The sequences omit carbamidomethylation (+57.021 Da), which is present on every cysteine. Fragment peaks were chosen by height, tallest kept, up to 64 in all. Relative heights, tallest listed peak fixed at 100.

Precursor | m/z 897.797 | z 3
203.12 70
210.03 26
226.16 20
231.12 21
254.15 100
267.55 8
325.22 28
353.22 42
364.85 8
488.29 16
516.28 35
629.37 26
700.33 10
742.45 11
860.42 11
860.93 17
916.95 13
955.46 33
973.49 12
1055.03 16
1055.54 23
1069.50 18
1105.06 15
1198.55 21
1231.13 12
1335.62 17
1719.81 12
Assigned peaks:
* 254.15 = int. PGV
* 203.12 = a2
* 353.22 = int. PGVV
* 516.28 = int. PGVVY
* 955.46 = y8
* 629.37 = int. PGVVYL
* 1055.54 = y19^2+ isotope
* 1198.55 = y10
* 231.12 = b2
* 1069.50 = y9
* 860.93 = y16^2+ isotope
* 1335.62 = y11
* 1055.03 = y19^2+
* 916.95 = y17^2+
* 1231.13 = y23^2+
* 1719.81 = y16
* 973.49 = y18^2+
* 860.42 = y16^2+
Leading candidate: VMPGVVYLIGGKAAHENPSNFTAYR
Estimated confidence: good, 90%
Lower-ranked matches: none
Mods: none | Molecular formula: C122H187N33O34S | Theoretical neutral mass: 2690.3639 Da | Explained intensity: 78% | Bond coverage: 9 of 24 | Observed mass: 2690.369 Da | Residues whose order the peaks leave open: V1-M2, P3-V6, G10-A14, P18-R25

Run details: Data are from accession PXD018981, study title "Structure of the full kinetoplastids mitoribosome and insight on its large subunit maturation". Species listed for the study: Leishmania tarentolae and Trypanosoma cruzi cruzi. Proteins were subjected to digestion with trypsin. The experiment used Q Exactive as its mass spectrometer.